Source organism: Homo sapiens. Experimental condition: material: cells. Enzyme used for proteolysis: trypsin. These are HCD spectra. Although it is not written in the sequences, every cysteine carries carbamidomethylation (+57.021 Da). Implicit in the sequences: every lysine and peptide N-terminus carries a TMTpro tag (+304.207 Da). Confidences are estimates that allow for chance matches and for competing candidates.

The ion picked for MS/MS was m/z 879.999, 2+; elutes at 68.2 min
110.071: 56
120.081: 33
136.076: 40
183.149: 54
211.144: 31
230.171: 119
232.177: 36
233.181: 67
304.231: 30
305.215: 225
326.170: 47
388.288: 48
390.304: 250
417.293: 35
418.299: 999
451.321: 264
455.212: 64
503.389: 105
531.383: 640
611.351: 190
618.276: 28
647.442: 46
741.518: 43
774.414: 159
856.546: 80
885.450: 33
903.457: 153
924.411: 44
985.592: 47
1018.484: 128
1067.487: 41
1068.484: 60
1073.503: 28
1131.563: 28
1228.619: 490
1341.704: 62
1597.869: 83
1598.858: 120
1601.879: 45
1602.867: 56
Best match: LIPIDEYCK
Est. probability: 99%
Next best: none found
Calculated mass: 1757.9883 Da
Order not fixed by the main ion series: none
Fragment annotation:
ion	m/z
b1	418.299
b2	531.383
y7	1228.619
y1	451.321
a1	390.304
whole tag	305.215
y2	611.351
y3	774.414
y4	903.457
y5	1018.484
a2	503.389
b5	856.546
internal PIDE	455.212
y8	1341.704
internal IP-CO	183.149
b6	985.592
internal PID	326.170
b4	741.518
Imm-Y	136.076
y4-H2O	885.450
internal IP	211.144
y6	1131.563
internal PIDEY	618.276